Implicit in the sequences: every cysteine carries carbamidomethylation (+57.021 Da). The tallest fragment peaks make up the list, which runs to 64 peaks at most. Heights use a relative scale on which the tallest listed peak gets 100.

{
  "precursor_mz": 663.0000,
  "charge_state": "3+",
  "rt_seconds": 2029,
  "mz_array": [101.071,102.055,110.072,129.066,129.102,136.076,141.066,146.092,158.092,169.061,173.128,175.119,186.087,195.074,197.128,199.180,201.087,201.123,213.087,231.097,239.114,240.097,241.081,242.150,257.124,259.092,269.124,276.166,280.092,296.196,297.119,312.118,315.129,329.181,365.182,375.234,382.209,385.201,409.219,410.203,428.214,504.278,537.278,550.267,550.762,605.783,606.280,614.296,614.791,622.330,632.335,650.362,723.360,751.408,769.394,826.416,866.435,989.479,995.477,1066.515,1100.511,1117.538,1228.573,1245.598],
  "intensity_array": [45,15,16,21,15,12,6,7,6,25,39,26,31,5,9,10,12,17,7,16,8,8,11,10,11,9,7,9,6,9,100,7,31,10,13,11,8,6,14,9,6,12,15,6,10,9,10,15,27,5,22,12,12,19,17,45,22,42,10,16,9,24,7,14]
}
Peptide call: EGQLISIQQYGHQEVTR at M+1 (0.90)
Share of listed intensity explained: 68% | Backbone bonds with an ion: 13 of 16 | From protein: Fibronectin (FN1, P02751) | Position in protein: 678-694 | Measured neutral mass: 1985.978 Da (M+1 peak)
Fragment annotation: 297.119 -> b3-H2O; 826.416 -> y7; 101.071 -> Imm-Q; 989.479 -> y8; 173.128 -> int. IS-CO; 186.087 -> int. GQ; 315.129 -> b3; 614.791 -> y10-NH3++; 175.119 -> y1; 169.061 -> b2-H2O; 1117.538 -> y9; 632.335 -> y5; 769.394 -> y6; 201.123 -> int. IS; 110.072 -> Imm-H; 102.055 -> a1; 614.296 -> y10-H2O++; 1245.598 -> y10; 136.076 -> Imm-Y; 504.278 -> y4; 723.360 -> y12++; 257.124 -> int. QQ; 375.234 -> y3; 329.181 -> int. SIQ; 550.762 -> y9-NH3++; 242.150 -> int. QL; 1100.511 -> y9-NH3; 276.166 -> y2; 410.203 -> b4-H2O; 1228.573 -> y10-NH3; 158.092 -> y1-NH3; 385.201 -> y6++; 428.214 -> b4; 550.267 -> y9-H2O++

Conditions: Organism: Homo sapiens. Conditions of this sample: material: cell culture supernatant; extract: secreted protein fraction; treatment: interleukin 1-beta; method: data-dependent LC-MS/MS, Q Exactive, label-free. The technique used to fragment the peptides was HCD.